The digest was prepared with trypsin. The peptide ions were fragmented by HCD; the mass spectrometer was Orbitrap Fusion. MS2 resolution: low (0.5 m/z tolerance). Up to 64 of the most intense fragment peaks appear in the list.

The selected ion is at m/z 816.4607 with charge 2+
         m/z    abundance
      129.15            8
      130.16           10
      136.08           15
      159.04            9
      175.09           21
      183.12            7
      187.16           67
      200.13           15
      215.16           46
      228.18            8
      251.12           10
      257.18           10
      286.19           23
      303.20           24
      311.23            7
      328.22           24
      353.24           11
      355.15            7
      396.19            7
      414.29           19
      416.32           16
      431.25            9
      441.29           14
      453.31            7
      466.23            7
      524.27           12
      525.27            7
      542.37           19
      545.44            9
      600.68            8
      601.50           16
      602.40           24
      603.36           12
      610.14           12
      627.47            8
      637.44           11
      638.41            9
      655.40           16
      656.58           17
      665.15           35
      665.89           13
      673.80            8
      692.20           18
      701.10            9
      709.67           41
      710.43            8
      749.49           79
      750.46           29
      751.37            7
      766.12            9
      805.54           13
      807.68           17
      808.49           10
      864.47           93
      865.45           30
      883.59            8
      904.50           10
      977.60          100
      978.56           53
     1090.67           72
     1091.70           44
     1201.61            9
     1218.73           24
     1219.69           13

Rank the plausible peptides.
TLAQQLIDFGEIKR
ID confidence: almost certain

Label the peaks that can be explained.
y1	175.09
y2	303.20
y3	416.32
y4	545.44
y5	602.40
y6	749.49
y7	864.47
y8	977.60
y9	1090.67
y10	1218.73
y10(2+)	610.14
y12(2+)	709.67
y13(2+)	766.12
b2	215.16
b3	286.19
b4	414.29
b5	542.37
b6	655.40
b8	883.59
y11-18(2+)	665.15
b4-18	396.19
b5-18	524.27
b6-18	637.44
a2	187.16
a6	627.47
parent-18(2+)	807.68
y5 M+1	603.36
y7 M+1	865.45
y8 M+1	978.56
y9 M+1	1091.70
y10 M+1	1219.69

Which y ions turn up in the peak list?
y1, y2, y3, y4, y5, y6, y7, y8, y9, y10, y12 and y13.

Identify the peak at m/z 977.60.
You are looking at y8 at m/z 977.60, which corresponds to the last 8 residues (IDFGEIKR), charge 1+.

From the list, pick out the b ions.
b2, b3, b4, b5, b6 and b8.

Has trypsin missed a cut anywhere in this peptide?
1, C-terminal to K13.